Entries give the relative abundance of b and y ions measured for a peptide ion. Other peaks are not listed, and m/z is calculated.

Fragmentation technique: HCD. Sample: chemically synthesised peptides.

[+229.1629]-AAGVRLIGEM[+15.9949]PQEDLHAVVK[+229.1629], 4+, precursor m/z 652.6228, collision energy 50
[
m/z:301.2073 rel:22 annotation:b(1)
m/z:342.7213 rel:22 annotation:b(5)++
m/z:372.2444 rel:13 annotation:b(2)
m/z:376.2757 rel:95 annotation:y(1)
m/z:391.7579 rel:6 annotation:y(5)++
m/z:399.2634 rel:6 annotation:b(6)++
m/z:429.2659 rel:28 annotation:b(3)
m/z:455.8054 rel:8 annotation:b(7)++
m/z:475.3441 rel:79 annotation:y(2)
m/z:484.3161 rel:20 annotation:b(8)++
m/z:528.3343 rel:18 annotation:b(4)
m/z:548.8375 rel:100 annotation:b(9)++
m/z:574.4125 rel:57 annotation:y(3)
m/z:622.3552 rel:16 annotation:b(10)++
m/z:645.4497 rel:63 annotation:y(4)
m/z:684.4354 rel:4 annotation:b(5)
m/z:734.9108 rel:1 annotation:b(12)++
m/z:797.5195 rel:2 annotation:b(6)
m/z:849.4401 rel:2 annotation:y(13)++
m/z:856.9456 rel:5 annotation:b(14)++
m/z:895.5927 rel:2 annotation:y(6)
m/z:967.6250 rel:3 annotation:b(8)
m/z:1096.6676 rel:18 annotation:b(9)
m/z:1139.6622 rel:1 annotation:y(8)
]

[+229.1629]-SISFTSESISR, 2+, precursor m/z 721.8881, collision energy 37
[
m/z:175.1190 rel:83 annotation:y(1)
m/z:262.1510 rel:18 annotation:y(2)
m/z:317.2022 rel:100 annotation:b(1)
m/z:375.2350 rel:10 annotation:y(3)
m/z:430.2863 rel:47 annotation:b(2)
m/z:462.2671 rel:78 annotation:y(4)
m/z:517.3184 rel:49 annotation:b(3)
m/z:591.3097 rel:9 annotation:y(5)
m/z:664.3867 rel:47 annotation:b(4)
m/z:678.3417 rel:18 annotation:y(6)
m/z:765.4344 rel:52 annotation:b(5)
m/z:779.3893 rel:26 annotation:y(7)
m/z:852.4664 rel:31 annotation:b(6)
m/z:926.4578 rel:26 annotation:y(8)
m/z:981.5090 rel:48 annotation:b(7)
m/z:1013.4898 rel:67 annotation:y(9)
m/z:1068.5410 rel:54 annotation:b(8)
m/z:1126.5739 rel:37 annotation:y(10)
m/z:1181.6251 rel:6 annotation:b(9)
m/z:1268.6571 rel:27 annotation:b(10)
]

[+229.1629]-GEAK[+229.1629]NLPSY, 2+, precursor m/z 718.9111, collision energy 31
[
m/z:269.1132 rel:3 annotation:y(2)
m/z:287.1917 rel:2 annotation:b(1)
m/z:366.1660 rel:17 annotation:y(3)
m/z:416.2343 rel:7 annotation:b(2)
m/z:422.7683 rel:6 annotation:b(4)++
m/z:479.2500 rel:1 annotation:y(4)
m/z:479.7897 rel:37 annotation:b(5)++
m/z:487.2714 rel:3 annotation:b(3)
m/z:536.3318 rel:100 annotation:b(6)++
m/z:584.8582 rel:8 annotation:b(7)++
m/z:628.3741 rel:22 annotation:b(8)++
m/z:844.5293 rel:2 annotation:b(4)
m/z:950.5508 rel:3 annotation:y(6)
m/z:958.5722 rel:10 annotation:b(5)
m/z:1021.5880 rel:4 annotation:y(7)
m/z:1071.6562 rel:11 annotation:b(6)
]

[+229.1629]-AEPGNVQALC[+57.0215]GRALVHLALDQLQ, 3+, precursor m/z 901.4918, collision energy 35
[
m/z:147.0764 rel:11 annotation:y(1)
m/z:260.1605 rel:9 annotation:y(2)
m/z:301.2073 rel:6 annotation:b(1)
m/z:388.2191 rel:2 annotation:y(3)
m/z:430.2499 rel:20 annotation:b(2)
m/z:503.2460 rel:1 annotation:y(4)
m/z:584.3242 rel:2 annotation:b(4)
m/z:687.3672 rel:2 annotation:y(6)
m/z:698.3671 rel:15 annotation:b(5)
m/z:741.8879 rel:4 annotation:b(12)++
m/z:777.4064 rel:9 annotation:b(13)++
m/z:797.4355 rel:9 annotation:b(6)
m/z:800.4512 rel:1 annotation:y(7)
m/z:833.9485 rel:37 annotation:b(14)++
m/z:883.4827 rel:100 annotation:b(15)++
m/z:925.4941 rel:3 annotation:b(7)
m/z:937.5101 rel:3 annotation:y(8)
m/z:952.0121 rel:44 annotation:b(16)++
m/z:996.5312 rel:5 annotation:b(8)
m/z:1008.5541 rel:19 annotation:b(17)++
m/z:1036.5786 rel:2 annotation:y(9)
m/z:1044.0728 rel:15 annotation:b(18)++
m/z:1100.6147 rel:6 annotation:b(19)++
m/z:1109.6152 rel:4 annotation:b(9)
m/z:1158.1282 rel:13 annotation:b(20)++
m/z:1222.1575 rel:4 annotation:b(21)++
m/z:1593.8530 rel:1 annotation:y(14)
m/z:1765.9580 rel:1 annotation:b(15)
]

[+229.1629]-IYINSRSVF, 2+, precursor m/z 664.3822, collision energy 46
[
m/z:166.0863 rel:12 annotation:y(1)
m/z:265.1547 rel:3 annotation:y(2)
m/z:343.2543 rel:66 annotation:b(1)
m/z:488.7925 rel:8 annotation:b(6)++
m/z:506.3176 rel:100 annotation:b(2)
m/z:508.2878 rel:6 annotation:y(4)
m/z:532.3085 rel:2 annotation:b(7)++
m/z:595.3198 rel:7 annotation:y(5)
m/z:619.4017 rel:39 annotation:b(3)
m/z:709.3628 rel:7 annotation:y(6)
m/z:733.4446 rel:31 annotation:b(4)
m/z:820.4766 rel:15 annotation:b(5)
m/z:822.4468 rel:12 annotation:y(7)
m/z:985.5101 rel:12 annotation:y(8)
]

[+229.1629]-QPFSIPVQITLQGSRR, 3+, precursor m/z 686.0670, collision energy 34
[
m/z:120.0811 rel:3 annotation:imm(F)
m/z:175.1190 rel:44 annotation:y(1)
m/z:238.1404 rel:1 annotation:y(4)++
m/z:302.1697 rel:2 annotation:y(5)++
m/z:358.2288 rel:100 annotation:b(1)
m/z:358.7117 rel:3 annotation:y(6)++
m/z:409.2356 rel:7 annotation:y(7)++
m/z:418.2521 rel:1 annotation:y(3)
m/z:455.2816 rel:2 annotation:b(2)
m/z:465.7776 rel:4 annotation:y(8)++
m/z:475.2736 rel:5 annotation:y(4)
m/z:529.8069 rel:6 annotation:y(9)++
m/z:579.3411 rel:1 annotation:y(10)++
m/z:602.3500 rel:4 annotation:b(3)
m/z:603.3322 rel:6 annotation:y(5)
m/z:627.8675 rel:26 annotation:y(11)++
m/z:684.4095 rel:4 annotation:y(12)++
m/z:689.3820 rel:28 annotation:b(4)
m/z:716.4162 rel:4 annotation:y(6)
m/z:727.9255 rel:5 annotation:y(13)++
m/z:801.4597 rel:7 annotation:y(14)++
m/z:802.4661 rel:50 annotation:b(5)
m/z:817.4639 rel:7 annotation:y(7)
m/z:849.9861 rel:94 annotation:y(15)++
m/z:930.5479 rel:4 annotation:y(8)
m/z:941.5410 rel:6 annotation:b(15)++
m/z:998.5872 rel:9 annotation:b(7)
m/z:1058.6066 rel:3 annotation:y(9)
m/z:1126.6458 rel:3 annotation:b(8)
m/z:1239.7299 rel:2 annotation:b(9)
m/z:1254.7277 rel:4 annotation:y(11)
]

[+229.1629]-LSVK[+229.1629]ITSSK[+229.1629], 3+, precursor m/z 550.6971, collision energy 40
[
m/z:343.2543 rel:63 annotation:b(1)
m/z:376.2757 rel:36 annotation:y(1)
m/z:430.2863 rel:63 annotation:b(2)
m/z:443.8099 rel:55 annotation:b(4)++
m/z:463.3078 rel:33 annotation:y(2)
m/z:500.3520 rel:24 annotation:b(5)++
m/z:529.3547 rel:28 annotation:b(3)
m/z:550.3398 rel:96 annotation:y(3)
m/z:550.8758 rel:26 annotation:b(6)++
m/z:561.3683 rel:28 annotation:y(6)++
m/z:594.3918 rel:13 annotation:b(7)++
m/z:610.9026 rel:20 annotation:y(7)++
m/z:637.9078 rel:11 annotation:b(8)++
m/z:651.3875 rel:100 annotation:y(4)
m/z:654.4186 rel:85 annotation:y(8)++
m/z:764.4716 rel:61 annotation:y(5)
m/z:886.6126 rel:8 annotation:b(4)
m/z:999.6967 rel:3 annotation:b(5)
m/z:1121.7294 rel:8 annotation:y(6)
m/z:1307.8298 rel:4 annotation:y(8)
]

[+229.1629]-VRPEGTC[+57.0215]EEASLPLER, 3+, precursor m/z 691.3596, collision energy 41
[
m/z:175.1190 rel:100 annotation:y(1)
m/z:243.1735 rel:7 annotation:b(2)++
m/z:257.6528 rel:8 annotation:y(4)++
m/z:291.6999 rel:2 annotation:b(3)++
m/z:304.1616 rel:10 annotation:y(2)
m/z:329.2386 rel:14 annotation:b(1)
m/z:356.2212 rel:17 annotation:b(4)++
m/z:384.7319 rel:2 annotation:b(5)++
m/z:417.2456 rel:11 annotation:y(3)
m/z:435.2558 rel:7 annotation:b(6)++
m/z:485.3397 rel:8 annotation:b(2)
m/z:514.2984 rel:75 annotation:y(4)
m/z:515.2711 rel:24 annotation:b(7)++
m/z:579.7924 rel:49 annotation:b(8)++
m/z:627.3824 rel:16 annotation:y(5)
m/z:644.3137 rel:80 annotation:b(9)++
m/z:679.8322 rel:45 annotation:b(10)++
m/z:711.4351 rel:8 annotation:b(4)
m/z:714.4145 rel:20 annotation:y(6)
m/z:723.3483 rel:39 annotation:b(11)++
m/z:768.4565 rel:4 annotation:b(5)
m/z:779.8903 rel:4 annotation:b(12)++
m/z:785.4516 rel:42 annotation:y(7)
m/z:869.5042 rel:4 annotation:b(6)
m/z:872.4202 rel:2 annotation:y(15)++
m/z:914.4942 rel:26 annotation:y(8)
m/z:949.4800 rel:4 annotation:b(15)++
m/z:1029.5349 rel:2 annotation:b(7)
m/z:1043.5367 rel:13 annotation:y(9)
m/z:1158.5775 rel:6 annotation:b(8)
m/z:1203.5674 rel:6 annotation:y(10)
m/z:1287.6201 rel:6 annotation:b(9)
m/z:1304.6151 rel:2 annotation:y(11)
m/z:1358.6572 rel:2 annotation:b(10)
m/z:1361.6366 rel:6 annotation:y(12)
m/z:1445.6892 rel:4 annotation:b(11)
m/z:1558.7733 rel:1 annotation:b(12)
m/z:1587.7319 rel:7 annotation:y(14)
]

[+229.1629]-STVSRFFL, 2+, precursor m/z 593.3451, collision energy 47
[
m/z:132.1019 rel:9 annotation:y(1)
m/z:279.1703 rel:21 annotation:y(2)
m/z:317.2022 rel:38 annotation:b(1)
m/z:380.7294 rel:30 annotation:b(5)++
m/z:418.2499 rel:100 annotation:b(2)
m/z:426.2387 rel:2 annotation:y(3)
m/z:454.2636 rel:2 annotation:b(6)++
m/z:517.3184 rel:72 annotation:b(3)
m/z:527.7978 rel:3 annotation:b(7)++
m/z:582.3398 rel:4 annotation:y(4)
m/z:604.3503 rel:36 annotation:b(4)
m/z:669.3719 rel:7 annotation:y(5)
m/z:869.4880 rel:8 annotation:y(7)
]

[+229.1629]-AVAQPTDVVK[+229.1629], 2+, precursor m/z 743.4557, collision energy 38
[
m/z:301.2073 rel:100 annotation:b(1)
m/z:376.2757 rel:83 annotation:y(1)
m/z:400.2757 rel:86 annotation:b(2)
m/z:471.3128 rel:92 annotation:b(3)
m/z:475.3441 rel:39 annotation:y(2)
m/z:574.4125 rel:49 annotation:y(3)
m/z:599.3714 rel:91 annotation:b(4)
m/z:689.4395 rel:12 annotation:y(4)
m/z:790.4872 rel:6 annotation:y(5)
m/z:797.4719 rel:3 annotation:b(6)
m/z:887.5400 rel:55 annotation:y(6)
m/z:912.4988 rel:20 annotation:b(7)
m/z:1011.5672 rel:5 annotation:b(8)
m/z:1015.5985 rel:3 annotation:y(7)
m/z:1086.6356 rel:8 annotation:y(8)
m/z:1110.6356 rel:3 annotation:b(9)
m/z:1185.7041 rel:3 annotation:y(9)
]